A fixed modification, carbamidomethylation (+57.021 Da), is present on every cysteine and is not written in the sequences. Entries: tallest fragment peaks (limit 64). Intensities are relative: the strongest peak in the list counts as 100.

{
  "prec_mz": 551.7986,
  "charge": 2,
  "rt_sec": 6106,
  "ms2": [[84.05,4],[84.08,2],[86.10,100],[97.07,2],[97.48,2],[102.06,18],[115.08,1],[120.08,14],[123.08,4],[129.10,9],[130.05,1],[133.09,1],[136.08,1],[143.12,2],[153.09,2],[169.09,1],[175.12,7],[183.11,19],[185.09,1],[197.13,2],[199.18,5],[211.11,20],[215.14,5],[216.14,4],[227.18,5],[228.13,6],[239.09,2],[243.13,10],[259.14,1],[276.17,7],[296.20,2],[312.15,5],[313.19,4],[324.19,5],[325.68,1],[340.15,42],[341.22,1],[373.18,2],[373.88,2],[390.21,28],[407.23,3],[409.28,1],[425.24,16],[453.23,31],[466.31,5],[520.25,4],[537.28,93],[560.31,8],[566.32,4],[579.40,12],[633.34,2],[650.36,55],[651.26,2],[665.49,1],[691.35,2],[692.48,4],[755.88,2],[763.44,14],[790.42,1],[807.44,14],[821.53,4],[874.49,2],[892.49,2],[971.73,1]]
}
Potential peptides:
1) (-17.03)-QVELLFNTR: 0.99
Modifications: cyclisation to pyroglutamate on the N-terminus
Calculated monoisotopic mass: 1101.5819 Da
Mass error: +0.7 ppm
Intensity explained: 81%
Cleavages seen: 7 of 8
Precursor neutral mass: 1101.583 Da
Residues whose order the peaks leave open: Q1-V2
Marked peaks:
  175.12 y1 +R
  276.17 y2 +T
  390.21 y3 +N
  537.28 y4 +F
  650.36 y5 +L
  325.68 y5^2+
  763.44 y6 +L
  892.49 y7 +E
  211.11 b2 +(-17.03)-QV
  340.15 b3 +E
  453.23 b4 +L
  566.32 b5 +L
  259.14 y2-17
  373.18 y3-17
  520.25 y4-17
  633.34 y5-17
  84.05 a1
  183.11 a2
  312.15 a3
  425.24 a4
  199.18 internal-LL-28
  215.14 internal-EL-28
  227.18 internal-LL
  243.13 internal-EL
  86.10 imm(L/I)
  102.06 imm(E)
  120.08 imm(F)

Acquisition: Source organism: Homo sapiens. Experimental condition: strain: U2OS; treatment: hydroxyurea; time: 24 h; extract: His10-SUMO-2 conjugate purification (denaturing). The digesting enzyme was trypsin. The data were collected using HCD fragmentation.